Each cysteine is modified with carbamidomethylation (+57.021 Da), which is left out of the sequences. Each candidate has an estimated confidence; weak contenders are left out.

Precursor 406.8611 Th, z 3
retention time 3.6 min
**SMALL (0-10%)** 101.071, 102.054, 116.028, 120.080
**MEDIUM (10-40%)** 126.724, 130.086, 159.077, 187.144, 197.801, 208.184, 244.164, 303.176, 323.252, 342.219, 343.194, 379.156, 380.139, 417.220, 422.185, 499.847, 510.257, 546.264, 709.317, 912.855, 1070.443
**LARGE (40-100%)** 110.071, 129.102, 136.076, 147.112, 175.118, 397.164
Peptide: CVHIYENQR
Confidence in the match: 99%
PTMs: only the fixed ones | Theoretical neutral mass: 1217.5611 Da | Bond coverage: 6 of 8 | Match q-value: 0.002 | Precursor neutral mass: 1217.561 Da | Order not fixed by the main ion series: C1-H3
Labelled peaks: Imm-Y = 136.08, b_3+ = 397.16, Imm-H = 110.07, y_1+ = 175.12, y_3+ = 417.22, y_4+ = 546.26, b_3-H2O+ = 379.16, y_5+ = 709.32, y_2+ = 303.18, Imm-Q = 101.07, Imm-E = 102.05

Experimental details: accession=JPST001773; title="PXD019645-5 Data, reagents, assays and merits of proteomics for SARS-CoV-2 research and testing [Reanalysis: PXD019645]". Digestion protease: trypsin. Instrument for these spectra: Orbitrap Fusion Lumos.